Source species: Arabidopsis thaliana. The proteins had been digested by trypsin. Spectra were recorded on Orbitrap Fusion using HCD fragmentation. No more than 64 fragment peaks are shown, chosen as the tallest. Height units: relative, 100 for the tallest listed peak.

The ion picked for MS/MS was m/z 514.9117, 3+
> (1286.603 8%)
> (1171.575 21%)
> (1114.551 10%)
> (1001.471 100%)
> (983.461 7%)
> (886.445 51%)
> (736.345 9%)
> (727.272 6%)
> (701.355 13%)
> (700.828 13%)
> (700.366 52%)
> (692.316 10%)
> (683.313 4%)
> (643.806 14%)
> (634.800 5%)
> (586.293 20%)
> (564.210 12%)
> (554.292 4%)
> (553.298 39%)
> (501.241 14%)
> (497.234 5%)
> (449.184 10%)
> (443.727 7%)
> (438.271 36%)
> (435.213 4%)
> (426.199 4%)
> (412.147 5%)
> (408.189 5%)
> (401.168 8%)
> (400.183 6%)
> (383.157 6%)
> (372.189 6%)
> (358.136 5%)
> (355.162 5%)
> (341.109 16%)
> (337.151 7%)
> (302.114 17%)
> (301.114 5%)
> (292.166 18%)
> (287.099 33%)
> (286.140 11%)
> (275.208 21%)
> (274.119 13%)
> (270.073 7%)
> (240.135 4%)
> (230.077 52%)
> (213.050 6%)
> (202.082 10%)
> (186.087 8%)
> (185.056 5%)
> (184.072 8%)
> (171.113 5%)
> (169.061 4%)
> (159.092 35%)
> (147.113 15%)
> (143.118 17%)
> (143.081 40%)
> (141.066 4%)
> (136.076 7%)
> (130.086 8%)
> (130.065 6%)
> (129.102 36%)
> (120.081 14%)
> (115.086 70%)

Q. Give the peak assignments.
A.
y1: 147.113
y2: 275.208
y3: 438.271
y4: 553.298
y5: 700.366
y6: 886.445
y6^2: 443.727
y7: 1001.471
y7^2: 501.241
y8: 1114.551
y9: 1171.575
y9^2: 586.293
y10: 1286.603
y10^2: 643.806
y11^2: 700.828
y12^2: 736.345
b2: 143.081
y1-18: 129.102
y1-17: 130.086
y6-17^2: 435.213
y7-18: 983.461
y10-18^2: 634.800
y11-17^2: 692.316
b5-17: 412.147
a2: 115.086
internal GI-28: 143.118
internal GI: 171.113
internal AN: 186.087
internal ND-28: 202.082
internal ND: 230.077
internal DW-28: 274.119
internal DGI: 286.140
internal NDG: 287.099
internal YK: 292.166
internal AND: 301.114
internal DW: 302.114
internal ANDG: 358.136
internal NDGI: 400.183
internal DGID: 401.168
internal DWF: 449.184
internal DWFD: 564.210
Imm-F: 120.081
Imm-Y: 136.076
Imm-W: 159.092

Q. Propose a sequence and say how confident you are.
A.
1. AANDGIDWFDYKK (very high, 99%)

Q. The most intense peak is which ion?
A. The annotation at m/z 1001.471 is y7, which stands for the last 7 residues (DWFDYKK), charge 1+.